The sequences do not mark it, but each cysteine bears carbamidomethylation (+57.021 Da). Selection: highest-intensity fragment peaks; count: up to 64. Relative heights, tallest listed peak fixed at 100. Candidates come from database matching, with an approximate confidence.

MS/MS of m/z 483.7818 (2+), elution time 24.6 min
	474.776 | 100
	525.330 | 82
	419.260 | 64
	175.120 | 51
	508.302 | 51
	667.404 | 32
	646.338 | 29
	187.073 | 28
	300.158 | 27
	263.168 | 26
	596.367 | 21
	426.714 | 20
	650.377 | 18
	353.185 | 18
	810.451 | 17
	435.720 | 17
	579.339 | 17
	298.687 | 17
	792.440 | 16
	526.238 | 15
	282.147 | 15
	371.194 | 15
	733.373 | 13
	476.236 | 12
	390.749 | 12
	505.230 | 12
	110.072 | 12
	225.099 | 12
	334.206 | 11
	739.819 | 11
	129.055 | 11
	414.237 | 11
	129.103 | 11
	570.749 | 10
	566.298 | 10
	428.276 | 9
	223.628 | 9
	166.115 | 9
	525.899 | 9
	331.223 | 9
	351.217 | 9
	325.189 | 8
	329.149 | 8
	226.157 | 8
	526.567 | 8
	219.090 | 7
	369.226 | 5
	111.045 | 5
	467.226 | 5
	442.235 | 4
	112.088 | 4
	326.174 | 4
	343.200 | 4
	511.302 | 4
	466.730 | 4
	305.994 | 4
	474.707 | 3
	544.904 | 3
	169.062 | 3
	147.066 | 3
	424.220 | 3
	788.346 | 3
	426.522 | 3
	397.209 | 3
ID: EGLAAPPRR, 0.99
Modified residues: none | Formula: C41H71N15O12 | Monoisotopic mass: 965.5407 Da | Cleavages seen: 8 of 8 | From protein: F-BAR domain only protein 1 (FCHO1, O14526) | Organism: Homo sapiens | Precursor neutral mass: 965.549 Da | Order taken from the database: none
Ions assigned:
* 175.12 = y1
* 331.22 = y2
* 428.28 = y3
* 525.33 = y4
* 263.17 = y4^2
* 596.37 = y5
* 298.69 = y5^2
* 667.40 = y6
* 334.21 = y6^2
* 390.75 = y7^2
* 419.26 = y8^2
* 187.07 = b2
* 300.16 = b3
* 371.19 = b4
* 442.24 = b5
* 792.44 = b8
* 508.30 = y4-NH3
* 579.34 = y5-NH3
* 650.38 = y6-NH3
* 169.06 = b2-H2O
* 282.15 = b3-H2O
* 353.19 = b4-H2O
* 424.22 = b5-H2O
* 343.20 = a4
* 414.24 = a5
* 474.78 = prec-H2O^2
* 351.22 = int PPR
* 112.09 = imm R-NH3

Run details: Organism of origin: Homo sapiens. The enzyme used for digestion was trypsin. The method of fragmentation was HCD.